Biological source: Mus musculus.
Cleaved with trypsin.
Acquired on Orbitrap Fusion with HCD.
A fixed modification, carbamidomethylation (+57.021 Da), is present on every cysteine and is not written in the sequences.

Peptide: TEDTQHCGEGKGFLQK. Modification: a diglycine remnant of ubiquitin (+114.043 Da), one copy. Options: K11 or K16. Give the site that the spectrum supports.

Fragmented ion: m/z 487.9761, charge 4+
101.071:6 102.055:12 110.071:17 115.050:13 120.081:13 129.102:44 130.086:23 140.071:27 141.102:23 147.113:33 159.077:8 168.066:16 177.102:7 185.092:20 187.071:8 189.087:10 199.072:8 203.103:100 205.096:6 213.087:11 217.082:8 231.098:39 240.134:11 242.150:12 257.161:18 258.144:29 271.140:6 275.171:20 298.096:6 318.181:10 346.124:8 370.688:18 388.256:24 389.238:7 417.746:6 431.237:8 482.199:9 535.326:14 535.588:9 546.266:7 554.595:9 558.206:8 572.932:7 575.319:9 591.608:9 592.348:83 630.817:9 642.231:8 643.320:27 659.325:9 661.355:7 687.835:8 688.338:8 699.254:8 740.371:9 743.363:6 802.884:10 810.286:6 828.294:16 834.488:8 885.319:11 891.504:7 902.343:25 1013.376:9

The evidence from y1 at 147.113, y3 at 388.256 and y5 at 592.348 fits K11 and not K16. The modification is located at K11, i.e. TEDTQHCGEGK(gg)GFLQK.

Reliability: confident, 99%
Marked peaks: imm. Q (101.071), imm. E (102.055), imm. H (110.071), imm. F (120.081), y1-H2O (129.102), y1-NH3 (130.086), y1 (147.113), int(GE-CO) (159.077), int(GF-CO) (177.102), int(GE) (187.071), int(DT-CO) (189.087), int(DT-H2O) (199.072), a2 (203.103), int(GF) (205.096), b2-H2O (213.087), int(DT) (217.082), b2 (231.098), int(LQ) (242.150), y2-H2O (257.161), y2-NH3 (258.144), y2 (275.171), int(HC) (298.096), int(GFL) (318.181), b3 (346.124), y3 (388.256), y6++ (417.746), int(DTQH) (482.199), y4 (535.326), b10++ (558.206), y5-NH3 (575.319), y5 (592.348), y11++ (687.835), y11++ 13C (688.338), y6 (834.488), y7 (891.504)